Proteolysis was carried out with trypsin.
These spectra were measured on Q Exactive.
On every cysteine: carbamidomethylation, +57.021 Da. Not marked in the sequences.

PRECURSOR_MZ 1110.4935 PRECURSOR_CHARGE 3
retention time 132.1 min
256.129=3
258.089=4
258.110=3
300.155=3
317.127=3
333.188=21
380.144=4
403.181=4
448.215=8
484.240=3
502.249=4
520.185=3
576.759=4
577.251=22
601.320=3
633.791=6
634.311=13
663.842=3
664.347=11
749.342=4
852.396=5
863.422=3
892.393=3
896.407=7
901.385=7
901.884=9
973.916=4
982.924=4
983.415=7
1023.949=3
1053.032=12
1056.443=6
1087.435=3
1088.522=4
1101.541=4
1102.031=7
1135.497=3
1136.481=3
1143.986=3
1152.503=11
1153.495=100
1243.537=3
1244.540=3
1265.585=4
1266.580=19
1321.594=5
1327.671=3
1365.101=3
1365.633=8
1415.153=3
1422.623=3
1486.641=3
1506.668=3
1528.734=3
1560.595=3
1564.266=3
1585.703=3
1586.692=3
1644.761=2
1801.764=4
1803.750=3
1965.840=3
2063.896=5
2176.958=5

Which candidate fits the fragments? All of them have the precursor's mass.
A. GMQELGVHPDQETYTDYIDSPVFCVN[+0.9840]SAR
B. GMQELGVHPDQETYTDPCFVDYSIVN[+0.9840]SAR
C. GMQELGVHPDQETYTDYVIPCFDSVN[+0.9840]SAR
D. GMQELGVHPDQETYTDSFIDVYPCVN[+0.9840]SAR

The answer is C.

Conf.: almost certain, 99%
Marked peaks: y10 = 1153.495, y10++ = 577.251, y3 = 333.188, y11 = 1266.580, y6 = 634.311, b16++ M+1 = 901.884, y12 = 1365.633, y4 = 448.215, y8 = 896.407, b16++ = 901.385, y9 = 1056.443, y11++ = 633.791, b18 = 2063.896, b19 = 2176.958, b8 = 852.396, b12 = 1321.594, b17++ = 982.924, internal YTD = 380.144, b17-H2O++ = 973.916, internal PC = 258.089, y7 = 749.342, b16 = 1801.764, internal QE = 258.110, internal PCFD = 520.185, b16-H2O++ = 892.393, b14 = 1585.703, b13 = 1422.623, y10-NH3 = 1136.481, y10-H2O = 1135.497, b3 = 317.127, internal ELG = 300.155, b18-NH3++ = 1023.949, y13 = 1528.734